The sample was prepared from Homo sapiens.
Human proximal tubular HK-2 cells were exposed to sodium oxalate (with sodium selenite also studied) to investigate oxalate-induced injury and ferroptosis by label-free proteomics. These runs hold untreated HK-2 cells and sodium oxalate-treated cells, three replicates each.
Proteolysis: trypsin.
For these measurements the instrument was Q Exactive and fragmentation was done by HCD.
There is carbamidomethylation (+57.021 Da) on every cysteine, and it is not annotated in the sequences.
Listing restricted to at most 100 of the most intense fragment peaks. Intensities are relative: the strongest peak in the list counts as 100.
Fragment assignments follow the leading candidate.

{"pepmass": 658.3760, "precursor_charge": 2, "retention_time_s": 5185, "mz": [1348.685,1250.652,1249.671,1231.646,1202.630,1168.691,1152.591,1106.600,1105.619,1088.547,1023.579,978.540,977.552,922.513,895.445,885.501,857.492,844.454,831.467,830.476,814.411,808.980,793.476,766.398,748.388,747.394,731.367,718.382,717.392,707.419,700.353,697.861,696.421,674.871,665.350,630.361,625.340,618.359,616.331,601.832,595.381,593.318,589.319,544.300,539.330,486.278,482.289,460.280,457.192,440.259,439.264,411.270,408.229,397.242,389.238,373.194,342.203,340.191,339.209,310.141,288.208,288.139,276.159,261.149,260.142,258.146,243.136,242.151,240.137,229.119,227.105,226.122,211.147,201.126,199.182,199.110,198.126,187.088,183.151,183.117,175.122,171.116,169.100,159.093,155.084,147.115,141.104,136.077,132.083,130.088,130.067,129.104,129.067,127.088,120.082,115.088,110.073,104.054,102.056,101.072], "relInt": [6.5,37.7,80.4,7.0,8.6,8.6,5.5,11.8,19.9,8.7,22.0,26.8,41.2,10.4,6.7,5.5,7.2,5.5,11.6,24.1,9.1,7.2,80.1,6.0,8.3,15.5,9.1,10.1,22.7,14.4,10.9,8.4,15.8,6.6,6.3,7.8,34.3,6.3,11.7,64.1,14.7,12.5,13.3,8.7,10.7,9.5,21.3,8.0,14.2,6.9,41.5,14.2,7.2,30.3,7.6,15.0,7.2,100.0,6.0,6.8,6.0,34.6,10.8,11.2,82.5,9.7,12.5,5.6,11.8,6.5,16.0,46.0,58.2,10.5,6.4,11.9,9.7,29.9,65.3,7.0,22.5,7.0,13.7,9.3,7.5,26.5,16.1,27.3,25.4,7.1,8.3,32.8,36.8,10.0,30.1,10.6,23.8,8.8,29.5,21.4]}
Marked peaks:
ion	m/z
y1	147.115
y2	276.159
y3	389.238
y4	460.280
y5	589.319
y6	717.392
y7	830.476
y8	977.552
y9	1105.619
y10	1202.630
y10²⁺	601.832
b2	211.147
b3	339.209
b4	486.278
y1-H2O	129.104
y1-NH3	130.088
y2-H2O	258.146
y6-NH3	700.353
y9-NH3	1088.547
y9-H2O²⁺	544.300
y10-NH3²⁺	593.318
b9-NH3	1023.579
b10-NH3	1152.591
a2	183.151
int(PQF)	373.194
Q immonium	101.072
E immonium	102.056
F immonium	120.082
Likeliest peptide: IPQFLQEALEK
Confidence: firm
Modified residues: none | Calculated monoisotopic mass: 1314.7184 Da | Protein's organism: Homo sapiens | Specificity: one end was not made by the enzyme